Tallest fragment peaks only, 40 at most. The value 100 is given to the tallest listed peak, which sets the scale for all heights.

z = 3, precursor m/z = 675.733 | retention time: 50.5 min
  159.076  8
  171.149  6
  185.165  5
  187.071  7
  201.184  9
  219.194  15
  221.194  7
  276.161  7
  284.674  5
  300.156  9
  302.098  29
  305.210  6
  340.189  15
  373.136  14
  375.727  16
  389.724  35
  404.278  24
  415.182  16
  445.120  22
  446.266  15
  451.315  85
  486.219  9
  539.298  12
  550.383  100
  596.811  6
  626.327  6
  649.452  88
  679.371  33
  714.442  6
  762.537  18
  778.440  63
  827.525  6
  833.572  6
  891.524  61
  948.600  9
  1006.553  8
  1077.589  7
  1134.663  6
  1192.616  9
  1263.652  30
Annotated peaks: y1 +K[iTRAQ8plex] at 451.315; y2 +V at 550.383; y3 +V at 649.452; y4 +I at 762.537; y5 +A at 833.572; y6 +D at 948.600; y8 +N[Deamidated]A at 1134.663; b1 +[iTRAQ8plex]-V at 404.278; b3 +M[Oxidation]Q at 679.371; b4 +V at 778.440; b5 +L at 891.524; b6 +N[Deamidated] at 1006.553; b7 +A at 1077.589; b8 +D at 1192.616; b9 +A at 1263.652; b4-CH4SO at 714.442; b5-CH4SO at 827.525; internal-N[Deamidated]A-CO at 159.076; internal-N[Deamidated]A at 187.071; internal-LN[Deamidated]A at 300.156; internal-N[Deamidated]AD at 302.098; internal-N[Deamidated]ADA at 373.136; internal-LN[Deamidated]AD at 415.182; intact tag at 305.210
Proposed peptide: [iTRAQ8plex]-VM[Oxidation]QVLN[Deamidated]ADAIVVK[iTRAQ8plex]
ID confidence: 0.98
Other candidates: nothing close
Modified residues: an iTRAQ 8-plex tag on the N-terminus, oxidation on M2, deamidation on N6 and an iTRAQ 8-plex tag on K13
Molecular formula: C76[13C]14H157N21[15N]2O26S
Matched intensity: 77%
Bonds covered: 11 of 12
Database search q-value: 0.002
Observed mass: 2024.177 Da
Stretches of unproven order: M2-Q3

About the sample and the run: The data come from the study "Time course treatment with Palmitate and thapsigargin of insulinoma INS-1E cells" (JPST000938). Sample organism: Rattus rattus. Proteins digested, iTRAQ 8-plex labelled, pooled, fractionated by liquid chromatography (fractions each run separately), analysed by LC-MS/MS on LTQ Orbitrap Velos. Conditions of this sample: material: INS-1E insulinoma cells; strain: INS-1E. The sample was digested using trypsin. Measured on LTQ Orbitrap Velos (HCD).